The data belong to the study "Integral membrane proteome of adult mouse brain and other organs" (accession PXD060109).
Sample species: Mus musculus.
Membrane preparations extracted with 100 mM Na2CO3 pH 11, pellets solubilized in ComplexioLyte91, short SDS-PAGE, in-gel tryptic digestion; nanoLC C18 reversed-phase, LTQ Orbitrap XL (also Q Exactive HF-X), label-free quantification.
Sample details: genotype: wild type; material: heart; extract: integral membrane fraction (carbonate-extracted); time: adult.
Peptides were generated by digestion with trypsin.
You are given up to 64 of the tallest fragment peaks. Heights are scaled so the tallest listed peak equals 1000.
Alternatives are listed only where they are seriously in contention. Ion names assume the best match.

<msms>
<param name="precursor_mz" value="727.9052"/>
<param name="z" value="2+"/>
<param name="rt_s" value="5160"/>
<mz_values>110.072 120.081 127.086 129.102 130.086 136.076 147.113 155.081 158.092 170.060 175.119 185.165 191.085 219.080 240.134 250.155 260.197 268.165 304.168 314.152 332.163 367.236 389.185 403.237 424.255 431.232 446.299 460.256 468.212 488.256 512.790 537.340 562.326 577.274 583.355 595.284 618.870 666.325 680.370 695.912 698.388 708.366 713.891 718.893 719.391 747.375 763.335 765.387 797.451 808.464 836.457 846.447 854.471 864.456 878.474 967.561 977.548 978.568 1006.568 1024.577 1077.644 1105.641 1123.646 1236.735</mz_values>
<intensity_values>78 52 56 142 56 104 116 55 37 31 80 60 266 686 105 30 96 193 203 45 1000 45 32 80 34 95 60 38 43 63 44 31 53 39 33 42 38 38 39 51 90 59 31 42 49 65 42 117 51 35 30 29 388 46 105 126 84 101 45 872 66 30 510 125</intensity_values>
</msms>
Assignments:
y1	147.113
y2	260.197
y4	446.299
y5	583.355
y6	698.388
y7	797.451
y8	854.471
y9	967.561
y10	1024.577
y10++	512.790
y11	1123.646
y11++	562.326
y12	1236.735
y12++	618.870
b2	219.080
b3	332.163
b4	431.232
b5	488.256
y1-H2O	129.102
y1-NH3	130.086
y6-H2O	680.370
y8-H2O	836.457
y10-H2O	1006.568
y11-H2O	1105.641
b2-CH4SO	155.081
b3-CH4SO	268.165
b3-H2O	314.152
b4-CH4SO	367.236
b5-CH4SO	424.255
b6-CH4SO	537.340
a2	191.085
a3	304.168
a4	403.237
a5	460.256
precursor-H2O++	718.893
precursor-NH3++	719.391
immonium H	110.072
Proposed sequence: M[+15.9949]ALVGLGVS[+27.9949]HSVLK
Confidence in the match: probable, 90%
Mods: oxidation on M1 and formylation on S9
Theoretical neutral mass: 1453.7963 Da
Mass error: -0.3 ppm
Share of listed intensity explained: 79%
Bond coverage: 11 of 13
Protein match: Cytochrome b-c1 complex subunit 2, mitochondrial (Uqcrc2, Q9DB77)
Protein's organism: Mus musculus
Observed mass: 1453.796 Da
Order not shown by the fragments: M1-A2, S11-V12